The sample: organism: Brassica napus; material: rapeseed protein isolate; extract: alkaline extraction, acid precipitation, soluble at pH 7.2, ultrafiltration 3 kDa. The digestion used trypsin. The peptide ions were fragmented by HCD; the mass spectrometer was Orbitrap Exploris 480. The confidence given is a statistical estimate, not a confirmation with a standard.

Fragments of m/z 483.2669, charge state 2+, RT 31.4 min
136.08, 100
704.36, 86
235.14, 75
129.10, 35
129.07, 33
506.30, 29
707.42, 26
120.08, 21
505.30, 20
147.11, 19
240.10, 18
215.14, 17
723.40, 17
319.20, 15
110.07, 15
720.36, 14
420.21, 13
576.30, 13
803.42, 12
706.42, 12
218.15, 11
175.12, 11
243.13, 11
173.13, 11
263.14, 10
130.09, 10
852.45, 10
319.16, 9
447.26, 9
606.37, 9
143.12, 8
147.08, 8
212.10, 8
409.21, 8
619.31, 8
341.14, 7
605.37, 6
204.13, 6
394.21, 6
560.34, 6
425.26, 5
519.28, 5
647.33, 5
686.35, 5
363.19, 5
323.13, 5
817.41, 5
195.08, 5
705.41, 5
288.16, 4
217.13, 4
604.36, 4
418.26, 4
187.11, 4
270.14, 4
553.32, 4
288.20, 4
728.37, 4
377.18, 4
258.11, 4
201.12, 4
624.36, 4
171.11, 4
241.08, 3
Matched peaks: 129.10 y1-H2O | 130.09 y1-NH3 | 136.08 Y immonium | 147.11 y1 | 187.11 y2-NH3 | 204.13 y2 | 215.14 a2 | 243.13 b2 | 319.16 y3 | 447.26 y4 | 519.28 b4 | 560.34 y5 | 723.40 y6 | 852.45 y7
Rank 1: IEYIKDGK, 99%
Chemical formula: C44H72N10O14; Theoretical neutral mass: 964.5229 Da; Bonds covered: 7 of 7; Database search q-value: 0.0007; Residues the ladder does not order: none